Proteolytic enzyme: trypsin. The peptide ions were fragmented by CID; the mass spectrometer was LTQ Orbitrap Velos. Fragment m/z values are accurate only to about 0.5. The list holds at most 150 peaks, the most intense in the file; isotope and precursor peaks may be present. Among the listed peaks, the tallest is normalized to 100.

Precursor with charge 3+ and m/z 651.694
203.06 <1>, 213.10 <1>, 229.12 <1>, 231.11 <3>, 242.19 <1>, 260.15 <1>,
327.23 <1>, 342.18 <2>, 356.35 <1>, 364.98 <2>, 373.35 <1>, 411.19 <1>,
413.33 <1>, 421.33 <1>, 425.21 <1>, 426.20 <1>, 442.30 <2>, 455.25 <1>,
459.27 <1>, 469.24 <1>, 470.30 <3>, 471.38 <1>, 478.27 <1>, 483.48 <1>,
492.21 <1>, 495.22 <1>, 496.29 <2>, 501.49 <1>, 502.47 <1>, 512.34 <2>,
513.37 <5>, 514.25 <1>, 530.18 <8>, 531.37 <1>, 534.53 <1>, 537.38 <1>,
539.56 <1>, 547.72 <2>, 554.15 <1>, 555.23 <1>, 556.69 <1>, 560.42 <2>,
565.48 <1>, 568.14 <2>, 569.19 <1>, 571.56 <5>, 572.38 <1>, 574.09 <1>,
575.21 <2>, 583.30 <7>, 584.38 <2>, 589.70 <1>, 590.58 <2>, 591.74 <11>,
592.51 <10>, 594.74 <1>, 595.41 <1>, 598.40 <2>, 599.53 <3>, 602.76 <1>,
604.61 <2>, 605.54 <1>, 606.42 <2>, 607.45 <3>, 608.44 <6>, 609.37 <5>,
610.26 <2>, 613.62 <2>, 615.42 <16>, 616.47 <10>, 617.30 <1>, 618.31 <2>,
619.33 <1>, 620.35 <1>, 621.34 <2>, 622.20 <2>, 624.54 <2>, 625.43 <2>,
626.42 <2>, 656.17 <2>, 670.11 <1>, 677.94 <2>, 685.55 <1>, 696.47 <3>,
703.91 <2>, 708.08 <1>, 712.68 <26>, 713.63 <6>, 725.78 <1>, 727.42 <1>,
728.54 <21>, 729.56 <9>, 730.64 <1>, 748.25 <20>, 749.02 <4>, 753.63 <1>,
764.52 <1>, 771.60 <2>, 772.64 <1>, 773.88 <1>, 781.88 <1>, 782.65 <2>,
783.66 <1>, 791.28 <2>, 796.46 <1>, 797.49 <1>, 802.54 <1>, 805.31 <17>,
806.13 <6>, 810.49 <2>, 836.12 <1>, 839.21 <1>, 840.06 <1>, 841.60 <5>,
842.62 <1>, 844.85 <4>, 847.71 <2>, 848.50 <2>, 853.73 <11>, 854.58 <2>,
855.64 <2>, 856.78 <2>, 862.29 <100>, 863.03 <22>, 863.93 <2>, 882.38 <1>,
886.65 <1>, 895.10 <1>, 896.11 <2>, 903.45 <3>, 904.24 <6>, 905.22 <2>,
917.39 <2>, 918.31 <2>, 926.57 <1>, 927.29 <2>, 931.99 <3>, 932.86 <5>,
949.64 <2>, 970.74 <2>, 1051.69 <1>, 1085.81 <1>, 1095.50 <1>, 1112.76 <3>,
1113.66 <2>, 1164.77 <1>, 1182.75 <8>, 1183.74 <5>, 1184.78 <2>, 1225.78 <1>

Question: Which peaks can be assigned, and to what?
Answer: 615.42 y5; 728.54 y6 +L; 841.60 y7 +I; 1182.75 y10 +PDE; 591.74 y10^2+; 712.68 y12^2+ +IK; 748.25 y13^2+ +A; 805.31 y14^2+ +N; 862.29 y15^2+ +N; 231.11 b2 +TE; 530.18 b5 +NNA; 847.71 b15^2+; 904.24 b16^2+ +L; 598.40 y5-NH3; 853.73 y15-NH3^2+; 512.34 b5-H2O; 626.42 b6-NH3; 531.37 b5 isotope; 729.56 y6 isotope; 842.62 y7 isotope; 1183.74 y10 isotope

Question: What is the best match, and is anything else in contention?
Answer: TENNAIKPDEILNQILK
Est. probability: 0.99
Other candidates: -

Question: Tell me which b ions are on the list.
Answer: b2, b5, b15 and b16.

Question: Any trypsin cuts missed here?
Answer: The peptide contains none.

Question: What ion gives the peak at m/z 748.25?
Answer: That's y13^2+ at m/z 748.25, in other words the last 13 residues (AIKPDEILNQILK), charge 2+.